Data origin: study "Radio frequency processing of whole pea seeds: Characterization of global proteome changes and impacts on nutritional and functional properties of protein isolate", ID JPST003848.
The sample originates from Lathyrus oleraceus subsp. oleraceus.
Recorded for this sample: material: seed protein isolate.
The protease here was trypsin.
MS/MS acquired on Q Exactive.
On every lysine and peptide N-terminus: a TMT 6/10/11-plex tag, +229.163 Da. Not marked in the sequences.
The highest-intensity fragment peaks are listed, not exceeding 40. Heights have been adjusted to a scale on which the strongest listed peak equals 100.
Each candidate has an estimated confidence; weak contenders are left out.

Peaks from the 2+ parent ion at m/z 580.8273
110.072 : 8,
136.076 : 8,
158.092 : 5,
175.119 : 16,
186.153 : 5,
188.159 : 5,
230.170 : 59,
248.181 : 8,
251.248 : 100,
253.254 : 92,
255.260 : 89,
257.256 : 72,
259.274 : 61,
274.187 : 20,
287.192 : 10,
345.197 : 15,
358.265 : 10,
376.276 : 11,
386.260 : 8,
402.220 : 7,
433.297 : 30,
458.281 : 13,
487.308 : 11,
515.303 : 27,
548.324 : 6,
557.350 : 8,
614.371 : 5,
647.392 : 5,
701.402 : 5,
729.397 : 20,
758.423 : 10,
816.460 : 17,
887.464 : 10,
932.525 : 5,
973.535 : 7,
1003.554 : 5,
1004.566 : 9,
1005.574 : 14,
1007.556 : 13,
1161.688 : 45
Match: DLVSGGEVR (prob. 90%)
Modifications: only the fixed ones
Elemental formula: C46[13C]4H86N13[15N]O17
Calculated mass: 1159.6400 Da
Error: +0.0 ppm
Cleavages seen: 7 of 8
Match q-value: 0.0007
Precursor neutral mass: 1159.640 Da
Order not fixed by the main ion series: S4-G5
Peak labels: y1 at 175.119 | y2 at 274.187 | y8 at 816.460 | b1 at 345.197 | b2 at 458.281 | b3 at 557.350 | b5 at 701.402 | b6 at 758.423 | b7 at 887.464 | y1-NH3 at 158.092 | intact tag at 230.170